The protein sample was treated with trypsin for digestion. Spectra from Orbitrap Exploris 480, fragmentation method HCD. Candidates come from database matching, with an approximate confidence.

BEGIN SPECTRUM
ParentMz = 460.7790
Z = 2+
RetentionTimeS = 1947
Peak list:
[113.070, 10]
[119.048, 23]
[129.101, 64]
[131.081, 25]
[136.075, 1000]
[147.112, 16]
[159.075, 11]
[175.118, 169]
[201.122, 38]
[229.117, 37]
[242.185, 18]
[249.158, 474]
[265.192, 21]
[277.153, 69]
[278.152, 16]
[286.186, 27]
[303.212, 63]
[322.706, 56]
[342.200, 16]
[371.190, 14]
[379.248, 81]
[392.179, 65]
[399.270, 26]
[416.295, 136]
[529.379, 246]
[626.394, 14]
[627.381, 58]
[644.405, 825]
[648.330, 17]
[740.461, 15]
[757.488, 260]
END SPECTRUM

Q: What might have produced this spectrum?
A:
- YLDILKR, probability 99%

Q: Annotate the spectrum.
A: [(175.118, "y1"), (303.212, "y2"), (416.295, "y3"), (529.379, "y4"), (265.192, "y4 2+"), (644.405, "y5"), (322.706, "y5 2+"), (757.488, "y6"), (379.248, "y6 2+"), (277.153, "b2"), (392.179, "b3"), (286.186, "y2-NH3"), (399.270, "y3-NH3"), (626.394, "y5-H2O"), (627.381, "y5-NH3"), (740.461, "y6-NH3"), (249.158, "a2"), (201.122, "internal-LD-CO"), (229.117, "internal-LD"), (242.185, "internal-LK"), (342.200, "internal-LDI"), (136.075, "immonium Y")]